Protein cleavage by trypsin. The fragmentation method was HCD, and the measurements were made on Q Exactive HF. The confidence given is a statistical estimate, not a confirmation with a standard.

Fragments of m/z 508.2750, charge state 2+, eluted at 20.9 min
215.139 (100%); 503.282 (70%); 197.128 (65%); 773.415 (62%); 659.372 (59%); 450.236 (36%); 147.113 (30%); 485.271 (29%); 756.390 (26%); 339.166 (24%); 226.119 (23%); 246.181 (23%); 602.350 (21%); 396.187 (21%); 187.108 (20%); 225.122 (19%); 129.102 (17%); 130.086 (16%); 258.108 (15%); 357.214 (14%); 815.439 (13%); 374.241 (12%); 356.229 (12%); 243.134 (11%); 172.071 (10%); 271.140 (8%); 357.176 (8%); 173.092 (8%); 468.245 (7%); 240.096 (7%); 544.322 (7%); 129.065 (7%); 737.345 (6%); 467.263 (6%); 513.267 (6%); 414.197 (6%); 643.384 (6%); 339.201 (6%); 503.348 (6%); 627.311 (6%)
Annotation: 147.113 (y1+ +K) | 246.181 (y2+ +V) | 374.241 (y3+ +Q) | 503.282 (y4+ +E) | 602.350 (y5+ +V) | 659.372 (y6+ +G) | 773.415 (y7+ +N) | 243.134 (b2+ +EL) | 357.176 (b3+ +N) | 414.197 (b4+ +G) | 513.267 (b5+ +V) | 129.102 (y1-H2O+) | 130.086 (y1-NH3+) | 356.229 (y3-H2O+) | 357.214 (y3-NH3+) | 485.271 (y4-H2O+) | 756.390 (y7-NH3+) | 225.122 (b2-H2O+) | 339.166 (b3-H2O+) | 396.187 (b4-H2O+) | 215.139 (a2+) | 172.071 (int(NG)) | 240.096 (int(EQ-H2O)) | 258.108 (int(EQ)) | 271.140 (int(NGV))
Likeliest peptide: ELNGVEQVK
Probability correct: 99%
Modifications: none
Molecular formula: C43H74N12O16
Precursor error: +0.9 ppm
Matched intensity: 74%
Bonds covered: 7 of 8
Observed mass: 1014.535 Da
Stretches of unproven order: E1-L2